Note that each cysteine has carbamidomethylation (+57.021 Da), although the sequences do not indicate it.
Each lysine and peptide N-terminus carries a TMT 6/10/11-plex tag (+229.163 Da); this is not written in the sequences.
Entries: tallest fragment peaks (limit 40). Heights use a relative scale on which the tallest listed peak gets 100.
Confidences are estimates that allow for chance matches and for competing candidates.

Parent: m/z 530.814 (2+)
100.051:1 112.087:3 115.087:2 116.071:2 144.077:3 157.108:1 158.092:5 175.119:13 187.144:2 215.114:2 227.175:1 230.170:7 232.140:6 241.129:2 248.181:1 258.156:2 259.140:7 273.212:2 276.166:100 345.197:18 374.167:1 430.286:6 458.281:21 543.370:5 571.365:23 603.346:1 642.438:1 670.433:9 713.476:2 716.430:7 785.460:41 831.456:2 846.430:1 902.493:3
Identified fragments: 175.12 (y1 +R) | 276.17 (y2 +T) | 603.35 (y5 +IVD) | 716.43 (y6 +L) | 345.20 (b1 +D) | 458.28 (b2 +L) | 571.37 (b3 +I) | 670.43 (b4 +V) | 785.46 (b5 +D) | 157.11 (y1-H2O) | 158.09 (y1-NH3) | 258.16 (y2-H2O) | 259.14 (y2-NH3) | 374.17 (y3-NH3) | 430.29 (a2) | 543.37 (a3) | 642.44 (a4) | 227.18 (internal-LI) | 112.09 (imm. R-NH3) | 230.17 (cleaved tag)
Peptide candidates: {"DLIVDTR": "very strong, 99%"}
Modifications: only the fixed ones; Chemical formula: C43[13C]4H82N11[15N]O15; Monoisotopic mass: 1059.6127 Da; Residues the ladder does not order: none

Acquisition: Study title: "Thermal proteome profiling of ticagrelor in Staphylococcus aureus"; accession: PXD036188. organism=Staphylococcus aureus. Experimental condition: tmt mix: ticagrelor doses and temperatures (2D thermal proteome profiling). Digestion protease: trypsin. Instrument | Q Exactive.